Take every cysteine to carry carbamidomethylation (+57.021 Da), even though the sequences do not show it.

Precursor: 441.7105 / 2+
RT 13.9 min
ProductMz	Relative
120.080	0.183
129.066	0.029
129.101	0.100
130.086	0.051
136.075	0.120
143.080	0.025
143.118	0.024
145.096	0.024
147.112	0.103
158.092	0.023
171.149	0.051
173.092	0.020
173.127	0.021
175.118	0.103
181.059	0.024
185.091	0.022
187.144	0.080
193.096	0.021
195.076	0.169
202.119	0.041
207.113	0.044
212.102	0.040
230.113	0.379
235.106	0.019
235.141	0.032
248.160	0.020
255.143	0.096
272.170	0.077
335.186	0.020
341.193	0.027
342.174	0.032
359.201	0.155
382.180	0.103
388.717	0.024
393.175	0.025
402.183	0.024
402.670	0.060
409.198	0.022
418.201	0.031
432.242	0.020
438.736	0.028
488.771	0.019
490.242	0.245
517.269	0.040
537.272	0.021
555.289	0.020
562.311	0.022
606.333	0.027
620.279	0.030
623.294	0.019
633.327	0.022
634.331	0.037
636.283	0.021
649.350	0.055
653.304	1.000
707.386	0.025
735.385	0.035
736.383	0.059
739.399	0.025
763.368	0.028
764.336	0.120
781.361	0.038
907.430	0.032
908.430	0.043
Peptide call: TQYMSPR [99%]
PTMs: none | Formula: C37H59N11O12S | Monoisotopic mass: 881.4065 Da | Precursor mass error: -0.1 ppm | Intensity explained: 59% | Bond coverage: 6 of 6 | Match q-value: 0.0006 | Organism: Caenorhabditis elegans | Measured neutral mass: 881.406 Da | Stretches of unproven order: none
Matched peaks:
653.304 y5
230.113 b2
490.242 y4
359.201 y3
764.336 y6-NH3
136.075 imm(Y)
175.118 y1
382.180 y6-H2O^2+
255.143 y2-NH3
272.170 y2
202.119 a2
212.102 b2-H2O
781.361 y6
342.174 y3-NH3
341.193 y3-H2O
393.175 b3
158.092 y1-NH3
185.091 int(SP)
636.283 y5-NH3

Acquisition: Source organism: Caenorhabditis elegans. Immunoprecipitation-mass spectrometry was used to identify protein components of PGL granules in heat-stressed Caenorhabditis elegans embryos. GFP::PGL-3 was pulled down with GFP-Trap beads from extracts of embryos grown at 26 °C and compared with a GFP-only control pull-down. Sample conditions: material: embryos; treatment: heat stress (26 °C); extract: GFP-Trap immunoprecipitation. The enzyme used for digestion was trypsin. For these measurements the instrument was Orbitrap Exploris 480 and fragmentation was done by HCD.